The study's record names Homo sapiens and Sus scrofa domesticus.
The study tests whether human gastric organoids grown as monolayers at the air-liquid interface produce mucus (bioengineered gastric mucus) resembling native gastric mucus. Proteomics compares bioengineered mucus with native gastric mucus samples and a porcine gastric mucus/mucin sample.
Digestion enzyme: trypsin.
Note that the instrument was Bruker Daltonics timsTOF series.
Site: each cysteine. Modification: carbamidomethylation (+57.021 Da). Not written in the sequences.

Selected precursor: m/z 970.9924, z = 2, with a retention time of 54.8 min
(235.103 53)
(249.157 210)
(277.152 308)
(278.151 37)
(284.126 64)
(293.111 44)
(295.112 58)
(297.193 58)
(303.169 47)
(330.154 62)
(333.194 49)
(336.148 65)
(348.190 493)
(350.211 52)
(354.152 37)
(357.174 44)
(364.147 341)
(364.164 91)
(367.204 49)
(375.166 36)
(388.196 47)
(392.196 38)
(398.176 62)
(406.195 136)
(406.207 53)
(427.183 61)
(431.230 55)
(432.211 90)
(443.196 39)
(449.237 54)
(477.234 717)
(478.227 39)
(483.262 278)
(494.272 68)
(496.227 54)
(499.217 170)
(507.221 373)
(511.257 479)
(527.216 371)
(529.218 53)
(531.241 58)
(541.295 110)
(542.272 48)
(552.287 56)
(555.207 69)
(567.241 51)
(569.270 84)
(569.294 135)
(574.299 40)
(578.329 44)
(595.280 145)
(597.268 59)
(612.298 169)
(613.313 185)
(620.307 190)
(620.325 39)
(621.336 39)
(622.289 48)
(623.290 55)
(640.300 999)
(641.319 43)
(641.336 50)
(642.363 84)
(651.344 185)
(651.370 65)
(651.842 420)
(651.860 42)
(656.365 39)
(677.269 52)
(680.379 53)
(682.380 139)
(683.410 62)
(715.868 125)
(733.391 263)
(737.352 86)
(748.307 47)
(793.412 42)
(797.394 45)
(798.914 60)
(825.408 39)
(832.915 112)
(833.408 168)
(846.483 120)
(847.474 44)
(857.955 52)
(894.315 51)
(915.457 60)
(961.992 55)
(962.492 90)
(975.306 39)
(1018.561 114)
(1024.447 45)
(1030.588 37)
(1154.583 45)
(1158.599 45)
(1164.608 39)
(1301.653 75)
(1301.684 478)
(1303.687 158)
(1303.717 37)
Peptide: LYAYEPADTALLLDNMK
Certainty: firm
Not ruled out: none close
Modifications: none; Elemental formula: C88H137N19O28S; Monoisotopic mass: 1939.9601 Da; Bond coverage: 13 of 16; From protein: Anterior gradient protein 2 homolog (AGR2, O95994); Protein positions: 149-165; Species: Homo sapiens
Peak identities: 278.15 (y2 +MK) | 392.20 (y3 +N) | 507.22 (y4 +D) | 620.31 (y5 +L) | 733.39 (y6 +L) | 846.48 (y7 +L) | 1018.56 (y9 +TA) | 1301.68 (y12 +PAD) | 651.34 (y12^2) | 715.87 (y13^2 +E) | 797.39 (y14^2 +Y) | 832.92 (y15^2 +A) | 277.15 (b2 +LY) | 348.19 (b3 +A) | 511.26 (b4 +Y) | 640.30 (b5 +E) | 737.35 (b6 +P) | 1024.45 (b9 +ADT) | 375.17 (y3-NH3) | 622.29 (b5-H2O) | 249.16 (a2) | 483.26 (a4) | 961.99 (p-H2O^2) | 284.13 (int(PAD)) | 293.11 (int(YE)) | 527.22 (int(YAYE)) | 569.29 (int(PADTAL)) | 962.49 (p-H2O^2 iso1)